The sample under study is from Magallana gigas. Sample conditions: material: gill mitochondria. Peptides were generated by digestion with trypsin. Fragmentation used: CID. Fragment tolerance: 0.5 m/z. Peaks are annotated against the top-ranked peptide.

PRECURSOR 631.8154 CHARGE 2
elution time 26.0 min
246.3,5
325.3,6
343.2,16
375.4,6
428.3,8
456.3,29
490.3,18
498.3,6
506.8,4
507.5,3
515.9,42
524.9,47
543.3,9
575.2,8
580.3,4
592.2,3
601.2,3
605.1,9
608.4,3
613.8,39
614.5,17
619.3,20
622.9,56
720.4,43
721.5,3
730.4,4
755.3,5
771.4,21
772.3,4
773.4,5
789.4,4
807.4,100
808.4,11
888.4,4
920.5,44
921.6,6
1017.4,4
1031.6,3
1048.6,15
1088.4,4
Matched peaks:
246.3 y2
375.4 y3
490.3 y4
619.3 y5
720.4 y6
807.4 y7
920.5 y8
1048.6 y9
524.9 y9++
575.2 y10++
343.2 b3
456.3 b4
543.3 b5
773.4 b7
888.4 b8
789.4 y7-H2O
1031.6 y9-NH3
515.9 y9-H2O++
325.3 b3-H2O
428.3 a4
622.9 p-H2O++
721.5 y6 13C
808.4 y7 13C
921.6 y8 13C
Likeliest peptide: LTQLSTEDEAR
Probability correct: 0.99
Modifications: none
Bonds covered: 9 of 10
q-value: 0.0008
Neutral mass: 1261.616 Da
Stretches of unproven order: A10-R11